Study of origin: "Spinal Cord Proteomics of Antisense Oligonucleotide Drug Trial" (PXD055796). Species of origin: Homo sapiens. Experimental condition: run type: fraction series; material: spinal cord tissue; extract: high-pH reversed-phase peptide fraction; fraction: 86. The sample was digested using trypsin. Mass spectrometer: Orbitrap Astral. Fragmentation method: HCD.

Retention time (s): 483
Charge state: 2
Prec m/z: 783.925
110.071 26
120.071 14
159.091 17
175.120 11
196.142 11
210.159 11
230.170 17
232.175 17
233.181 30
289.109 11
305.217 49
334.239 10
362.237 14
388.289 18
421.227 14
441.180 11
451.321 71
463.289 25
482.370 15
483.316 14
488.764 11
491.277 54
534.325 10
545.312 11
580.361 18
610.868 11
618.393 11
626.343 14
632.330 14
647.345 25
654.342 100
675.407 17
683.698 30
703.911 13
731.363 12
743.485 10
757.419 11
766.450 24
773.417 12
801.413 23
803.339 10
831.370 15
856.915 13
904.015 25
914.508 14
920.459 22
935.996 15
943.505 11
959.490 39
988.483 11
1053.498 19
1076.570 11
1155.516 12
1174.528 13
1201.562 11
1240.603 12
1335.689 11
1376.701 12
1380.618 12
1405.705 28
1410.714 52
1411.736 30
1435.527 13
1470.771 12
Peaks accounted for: 451.321 -> y1; 580.361 -> y2; 766.450 -> y3; 1076.570 -> y5; 362.237 -> b1; 491.277 -> b2; 654.342 -> b3; 801.413 -> b4; 334.239 -> a1; 463.289 -> a2; 626.343 -> a3; 773.417 -> a4; 159.091 -> immonium W; 305.217 -> tag ion
Shortlist:
#1 [TMTpro]-GEYFWEK[TMTpro] (98%)
Elemental formula: C63[13C]14H109N11[15N]4O19
Theoretical neutral mass: 1565.8375 Da
Matched intensity: 35%
Cleavages seen: 6 of 6
Protein: von Willebrand factor (VWF, P04275)
Protein's organism: Homo sapiens
Order not fixed by the main ion series: none